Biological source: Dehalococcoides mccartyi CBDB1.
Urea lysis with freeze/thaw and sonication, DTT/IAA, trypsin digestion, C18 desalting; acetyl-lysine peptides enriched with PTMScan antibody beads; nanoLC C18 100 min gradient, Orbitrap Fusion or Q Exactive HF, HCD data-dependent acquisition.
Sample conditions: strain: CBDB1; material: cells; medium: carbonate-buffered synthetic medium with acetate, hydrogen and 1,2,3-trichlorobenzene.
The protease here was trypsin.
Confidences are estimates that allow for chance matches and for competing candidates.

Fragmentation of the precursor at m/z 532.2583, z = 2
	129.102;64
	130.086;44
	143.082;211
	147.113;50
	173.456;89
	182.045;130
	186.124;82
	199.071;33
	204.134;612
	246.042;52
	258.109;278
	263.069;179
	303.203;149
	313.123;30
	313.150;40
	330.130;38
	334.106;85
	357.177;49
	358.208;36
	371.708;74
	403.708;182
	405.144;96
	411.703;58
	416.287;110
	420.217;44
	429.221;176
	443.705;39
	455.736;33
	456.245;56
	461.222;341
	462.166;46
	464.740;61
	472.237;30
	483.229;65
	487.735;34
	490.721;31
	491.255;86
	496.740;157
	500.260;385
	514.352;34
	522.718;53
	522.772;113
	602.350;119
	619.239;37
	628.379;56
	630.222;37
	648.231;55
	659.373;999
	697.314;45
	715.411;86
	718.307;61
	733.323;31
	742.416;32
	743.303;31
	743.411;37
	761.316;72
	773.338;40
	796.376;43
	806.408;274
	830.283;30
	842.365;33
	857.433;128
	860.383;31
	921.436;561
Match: AADM(ox)GADLVGK [0.99]
Molecular formula: C43H74N12O17S; Calculated monoisotopic mass: 1062.5016 Da; Error: +0.5 ppm; Matched intensity: 80%; Source protein: K(+)-insensitive pyrophosphate-energized proton pump (hppA, A0A916KMB5); Taxon: Dehalococcoides mccartyi; Neutral mass: 1062.502 Da; Order taken from the database: A6-D7
Matched peaks:
  129.102 y1-H2O+
  130.086 y1-NH3+
  143.082 b2+
  147.113 y1+
  186.124 y2-H2O+
  204.134 y2+
  258.109 b3+
  263.069 DM(ox) internal
  303.203 y3+
  334.106 ADM(ox) internal
  357.177 GADL internal
  371.708 y8-CH4SO++
  403.708 y8++
  405.144 b4+
  416.287 y4+
  429.221 y9-CH4SO++
  461.222 y9++
  462.166 b5+
  464.740 y10-CH4SO++
  487.735 y10-H2O++
  496.740 y10++
  500.260 precursor-CH4SO++
  602.350 y6+
  630.222 b7-H2O+
  648.231 b7+
  659.373 y7+
  697.314 b8-CH4SO+
  733.323 a8+
  743.303 b8-H2O+
  761.316 b8+
  806.408 y8+
  842.365 b9-H2O+
  857.433 y9-CH4SO+
  860.383 b9+
  921.436 y9+